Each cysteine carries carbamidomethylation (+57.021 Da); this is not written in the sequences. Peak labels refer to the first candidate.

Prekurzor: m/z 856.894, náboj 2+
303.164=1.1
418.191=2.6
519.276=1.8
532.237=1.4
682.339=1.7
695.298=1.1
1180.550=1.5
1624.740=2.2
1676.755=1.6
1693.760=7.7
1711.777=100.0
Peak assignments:
| m/z | ion |
|---|---|
| 519.276 | y(5)+ |
| 682.339 | y(6)+ |
| 1180.550 | y(10)+ |
| 1624.740 | y(14)+ |
| 303.164 | b(3)+ |
| 418.191 | b(4)+ |
| 532.237 | b(5)+ |
| 695.298 | b(6)+ |
| 1711.777 | precursor+ |
Assignment: SKSDNYATYYADSVK isolated at M+1 - very likely
Cleavages seen: 7 of 14; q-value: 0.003; Protein: Ig-like domain-containing protein (ENSRNOG00000070891, A0A8I6A9Q7); Residues: 53-67; Protein's organism: Rattus norvegicus; Neutral mass: 1711.773 Da (M+1 peak)

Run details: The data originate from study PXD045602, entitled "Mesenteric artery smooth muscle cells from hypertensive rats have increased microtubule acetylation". Sample source (organism): Rattus norvegicus. Sample conditions: material: mesenteric artery; extract: anti-acetylated tubulin immunoprecipitation, trypsin and Glu-C digest. Digestion: trypsin. Data were collected on timsTOF Pro. The peak lists were processed by MaxQuant, which moves fragments of known charge to their 1+ m/z.